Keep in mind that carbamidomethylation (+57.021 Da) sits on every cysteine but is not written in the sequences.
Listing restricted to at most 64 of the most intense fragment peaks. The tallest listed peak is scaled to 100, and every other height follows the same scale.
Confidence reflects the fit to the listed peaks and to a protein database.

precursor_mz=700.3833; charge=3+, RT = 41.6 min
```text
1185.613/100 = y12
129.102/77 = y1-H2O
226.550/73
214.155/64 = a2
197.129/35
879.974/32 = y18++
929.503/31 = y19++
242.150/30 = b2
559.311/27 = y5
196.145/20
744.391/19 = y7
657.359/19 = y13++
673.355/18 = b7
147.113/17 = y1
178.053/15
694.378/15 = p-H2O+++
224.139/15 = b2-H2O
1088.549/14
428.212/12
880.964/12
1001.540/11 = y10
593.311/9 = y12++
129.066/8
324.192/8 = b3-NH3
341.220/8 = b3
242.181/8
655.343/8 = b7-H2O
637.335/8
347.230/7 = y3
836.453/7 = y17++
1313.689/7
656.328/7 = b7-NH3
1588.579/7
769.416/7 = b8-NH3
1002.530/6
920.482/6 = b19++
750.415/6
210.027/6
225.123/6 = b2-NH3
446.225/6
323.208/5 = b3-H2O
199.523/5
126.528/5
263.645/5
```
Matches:
  QIVSGSTLKPSGTVANPDSLK: very high, 99%
Molecular formula: C90H155N25O32 | Monoisotopic mass: 2098.1270 Da | Explained intensity: 68% | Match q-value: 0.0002 | Measured neutral mass: 2098.128 Da | Residues the ladder does not order: Q1-I2, G5-T7, P10-S11, G12-V14, A15-N16, P17-D18

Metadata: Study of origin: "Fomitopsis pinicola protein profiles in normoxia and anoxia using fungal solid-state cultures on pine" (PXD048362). Source organism: Fomitopsis pinicola. enzyme=trypsin. Data were collected on Orbitrap Exploris 480.